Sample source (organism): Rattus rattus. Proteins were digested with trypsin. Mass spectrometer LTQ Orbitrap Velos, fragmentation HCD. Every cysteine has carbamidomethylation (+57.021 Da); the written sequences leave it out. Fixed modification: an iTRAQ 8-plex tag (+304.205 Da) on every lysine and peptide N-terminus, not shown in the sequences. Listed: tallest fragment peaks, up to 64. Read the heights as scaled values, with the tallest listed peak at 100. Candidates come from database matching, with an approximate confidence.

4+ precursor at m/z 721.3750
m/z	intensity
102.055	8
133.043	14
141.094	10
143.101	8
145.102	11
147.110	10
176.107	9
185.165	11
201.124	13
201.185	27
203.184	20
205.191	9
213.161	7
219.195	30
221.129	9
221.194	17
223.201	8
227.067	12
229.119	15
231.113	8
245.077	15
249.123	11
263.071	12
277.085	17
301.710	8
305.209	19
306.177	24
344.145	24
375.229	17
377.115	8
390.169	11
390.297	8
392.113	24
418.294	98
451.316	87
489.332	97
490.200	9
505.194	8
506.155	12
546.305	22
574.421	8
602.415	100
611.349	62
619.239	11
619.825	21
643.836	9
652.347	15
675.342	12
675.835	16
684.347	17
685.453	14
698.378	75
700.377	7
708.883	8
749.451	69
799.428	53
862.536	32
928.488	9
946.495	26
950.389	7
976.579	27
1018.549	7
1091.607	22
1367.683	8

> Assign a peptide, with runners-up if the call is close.
LALM(ox)LNDM(ox)ELVEDIFTSCK
Reliability: 99%

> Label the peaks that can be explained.
mz,ion
102.055,Imm-E
133.043,Imm-C(cam)
185.165,internal LV-CO
201.124,internal VE-CO
213.161,internal LV
221.129,internal FT-CO
227.067,internal ED-H2O
229.119,internal VE
231.113,internal FT-H2O
245.077,internal ED
249.123,internal FT
263.071,internal DM(ox)
277.085,internal M(ox)E
305.209,cleaved tag
306.177,y2^2
344.145,internal VED
377.115,internal NDM(ox)
390.169,internal M(ox)EL
390.297,a1
392.113,internal DM(ox)E
418.294,b1
451.316,y1
489.332,b2
490.200,internal M(ox)LND
505.194,internal DM(ox)EL
506.155,internal NDM(ox)E
574.421,a3
602.415,b3
611.349,y2
685.453,b4-CH4SO
698.378,y3
749.451,b4
799.428,y4
862.536,b5
928.488,y5-H2O
946.495,y5
976.579,b6
1091.607,b7
1367.683,b9

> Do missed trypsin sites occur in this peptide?
Missed cleavages: none.